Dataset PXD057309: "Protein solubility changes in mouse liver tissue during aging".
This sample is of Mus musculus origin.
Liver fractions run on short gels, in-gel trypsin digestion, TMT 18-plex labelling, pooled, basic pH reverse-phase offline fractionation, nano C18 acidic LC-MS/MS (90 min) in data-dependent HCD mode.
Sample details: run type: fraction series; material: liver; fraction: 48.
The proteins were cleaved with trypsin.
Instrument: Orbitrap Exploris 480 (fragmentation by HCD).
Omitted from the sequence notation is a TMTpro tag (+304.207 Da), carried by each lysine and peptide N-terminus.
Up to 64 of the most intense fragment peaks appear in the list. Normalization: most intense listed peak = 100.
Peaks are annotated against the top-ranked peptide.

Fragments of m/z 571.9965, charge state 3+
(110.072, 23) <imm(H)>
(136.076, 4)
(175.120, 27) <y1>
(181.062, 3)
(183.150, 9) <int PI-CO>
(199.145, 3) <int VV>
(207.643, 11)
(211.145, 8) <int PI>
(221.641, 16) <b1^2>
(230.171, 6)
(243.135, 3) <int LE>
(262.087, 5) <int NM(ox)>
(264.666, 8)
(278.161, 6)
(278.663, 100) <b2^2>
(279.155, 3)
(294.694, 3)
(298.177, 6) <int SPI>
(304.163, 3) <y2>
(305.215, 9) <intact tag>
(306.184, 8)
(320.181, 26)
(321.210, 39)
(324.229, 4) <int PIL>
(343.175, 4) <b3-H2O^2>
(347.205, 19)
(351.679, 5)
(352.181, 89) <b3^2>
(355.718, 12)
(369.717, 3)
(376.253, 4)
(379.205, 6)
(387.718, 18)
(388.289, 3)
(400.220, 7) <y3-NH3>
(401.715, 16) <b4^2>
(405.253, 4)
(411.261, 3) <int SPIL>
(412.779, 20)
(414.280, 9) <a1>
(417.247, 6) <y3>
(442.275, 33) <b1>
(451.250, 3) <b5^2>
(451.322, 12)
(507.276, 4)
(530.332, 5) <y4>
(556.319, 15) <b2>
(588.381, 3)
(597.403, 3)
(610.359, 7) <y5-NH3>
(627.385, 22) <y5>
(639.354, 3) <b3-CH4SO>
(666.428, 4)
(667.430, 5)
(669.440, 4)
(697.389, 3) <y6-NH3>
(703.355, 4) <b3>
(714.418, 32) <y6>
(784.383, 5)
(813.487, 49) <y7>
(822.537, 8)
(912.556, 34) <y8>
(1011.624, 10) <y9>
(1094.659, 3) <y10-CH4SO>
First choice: HNM(ox)VVVSPILER, 0.99
Modified residues: oxidation on M3 | Formula: C69[13C]7H129N19[15N]2O21S | Share of listed intensity explained: 69% | Backbone bonds with an ion: 11 of 11 | Protein: Beta-ureidopropionase (Upb1, Q8VC97) | Neutral mass: 1712.968 Da | Residues whose order the peaks leave open: none